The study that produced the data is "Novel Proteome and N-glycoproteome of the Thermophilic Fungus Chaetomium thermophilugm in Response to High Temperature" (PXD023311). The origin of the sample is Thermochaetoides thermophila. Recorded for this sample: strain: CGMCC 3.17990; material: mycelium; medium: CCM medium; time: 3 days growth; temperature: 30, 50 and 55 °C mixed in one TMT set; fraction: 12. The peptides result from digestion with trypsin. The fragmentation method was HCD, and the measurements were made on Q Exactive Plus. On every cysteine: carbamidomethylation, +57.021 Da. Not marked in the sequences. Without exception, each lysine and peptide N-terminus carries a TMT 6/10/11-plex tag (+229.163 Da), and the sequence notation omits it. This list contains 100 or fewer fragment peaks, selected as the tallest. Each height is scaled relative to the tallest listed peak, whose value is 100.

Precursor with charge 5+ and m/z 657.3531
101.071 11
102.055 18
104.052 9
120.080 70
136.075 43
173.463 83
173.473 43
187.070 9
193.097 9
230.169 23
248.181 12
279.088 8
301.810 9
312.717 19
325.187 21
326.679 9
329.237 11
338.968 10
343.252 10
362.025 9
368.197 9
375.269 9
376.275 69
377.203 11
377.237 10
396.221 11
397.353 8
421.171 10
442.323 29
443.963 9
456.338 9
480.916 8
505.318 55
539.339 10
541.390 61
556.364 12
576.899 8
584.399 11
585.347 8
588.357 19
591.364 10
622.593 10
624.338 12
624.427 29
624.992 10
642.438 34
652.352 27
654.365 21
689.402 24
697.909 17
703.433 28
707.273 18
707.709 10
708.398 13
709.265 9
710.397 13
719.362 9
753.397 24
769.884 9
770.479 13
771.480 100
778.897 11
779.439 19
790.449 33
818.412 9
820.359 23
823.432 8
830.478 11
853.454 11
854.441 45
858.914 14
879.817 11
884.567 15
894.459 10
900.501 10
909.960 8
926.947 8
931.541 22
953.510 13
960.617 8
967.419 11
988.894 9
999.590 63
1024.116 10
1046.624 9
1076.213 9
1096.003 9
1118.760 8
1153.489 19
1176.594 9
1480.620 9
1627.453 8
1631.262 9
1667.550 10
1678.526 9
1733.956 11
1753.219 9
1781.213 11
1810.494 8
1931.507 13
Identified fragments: {"y1": 376.275, "y2": 505.318, "y3": 652.352, "y3²⁺": 326.679, "y4": 753.397, "y4²⁺": 377.203, "y5": 854.441, "y6": 953.510, "b1": 329.237, "b2": 442.323, "b3": 541.390, "b4": 642.438, "b5": 771.480, "b6": 884.567, "b7": 999.590, "y3-CH4SO": 588.357, "y4-CH4SO": 689.402, "y4-H2O²⁺": 368.197, "y5-CH4SO": 790.449, "b4-H2O": 624.427, "internal PIN": 325.187, "internal PINA": 396.221, "internal AGYE": 421.171, "imm. Q": 101.071, "imm. E": 102.055, "imm. M": 104.052, "imm. Y": 136.075, "tag ion": 230.169}
Proposed peptides:
1) VLVTEIDPINALQAAMAGYEVTTM(ox)EK via the M+1 peak (firm)
Mods: oxidation on M24
Molecular formula: C139[13C]8H243N31[15N]2O46S2
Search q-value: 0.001
From protein: Adenosylhomocysteinase (CTHT_0031560, G0S4M7)
Position in protein: 242-267
Taxon: Chaetomium thermophilum
Neutral mass: 3281.729 Da (M+1 peak)